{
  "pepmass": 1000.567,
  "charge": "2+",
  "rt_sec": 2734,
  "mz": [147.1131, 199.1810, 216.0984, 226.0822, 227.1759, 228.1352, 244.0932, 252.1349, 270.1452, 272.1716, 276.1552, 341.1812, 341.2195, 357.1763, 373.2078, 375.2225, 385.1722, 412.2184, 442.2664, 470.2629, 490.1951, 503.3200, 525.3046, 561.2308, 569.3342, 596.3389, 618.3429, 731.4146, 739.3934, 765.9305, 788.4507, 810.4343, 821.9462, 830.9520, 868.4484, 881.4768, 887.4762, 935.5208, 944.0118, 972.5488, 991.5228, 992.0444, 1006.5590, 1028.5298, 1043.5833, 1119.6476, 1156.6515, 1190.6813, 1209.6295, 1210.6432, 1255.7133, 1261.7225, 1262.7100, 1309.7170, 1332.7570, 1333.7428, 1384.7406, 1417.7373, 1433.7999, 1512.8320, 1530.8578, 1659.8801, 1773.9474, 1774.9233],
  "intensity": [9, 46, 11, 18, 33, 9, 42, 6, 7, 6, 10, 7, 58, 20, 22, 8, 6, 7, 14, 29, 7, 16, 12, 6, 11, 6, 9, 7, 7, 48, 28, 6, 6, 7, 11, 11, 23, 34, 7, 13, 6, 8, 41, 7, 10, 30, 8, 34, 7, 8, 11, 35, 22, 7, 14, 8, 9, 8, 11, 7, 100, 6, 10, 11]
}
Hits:
1) IINEPTAAALAFGLDKVEK (high, 99%)
Chemical formula: C91H150N22O28; Monoisotopic mass: 1999.0990 Da; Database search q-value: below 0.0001; From protein: Chaperone protein DnaK (dnaK, A0A0J5XDH5); Protein positions: 168-186; Neutral mass: 1999.119 Da
Ions assigned:
147.1131 y1
199.1810 a2
216.0984 internal-NE-CO
226.0822 internal-NE-H2O
227.1759 b2
228.1352 internal-IN
244.0932 internal-NE
252.1349 internal-PTA-H2O
270.1452 internal-PTA
276.1552 y2
341.1812 internal-PTAA
341.2195 b3
357.1763 internal-INE
375.2225 y3
412.2184 internal-PTAAA
442.2664 a4
470.2629 b4
503.3200 y4
525.3046 internal-PTAAAL
618.3429 y5
739.3934 b7
765.9305 y15^2
788.4507 y7
810.4343 b8
821.9462 y16-NH3^2
881.4768 b9
887.4762 y17^2
935.5208 y8
944.0118 y18^2
992.0444 precursor-NH3^2
1006.5590 y9
1119.6476 y10
1190.6813 y11
1261.7225 y12
1332.7570 y13
1433.7999 y14
1512.8320 y15-H2O
1530.8578 y15
1659.8801 y16
1773.9474 y17

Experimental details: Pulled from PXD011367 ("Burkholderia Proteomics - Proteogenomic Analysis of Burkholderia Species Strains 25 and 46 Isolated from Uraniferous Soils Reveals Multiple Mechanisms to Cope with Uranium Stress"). Sample source (organism): Burkholderia sp. H5.7(2011). Conditions of this sample: strain: SRS-46; genome: SAMN08567954; material: cells; treatment: untreated (no uranium); dose: 0 µM uranium; time: 1 day; medium: 4 M medium with 0.04% yeast extract. enzyme=trypsin. Instrument of acquisition: Q Exactive.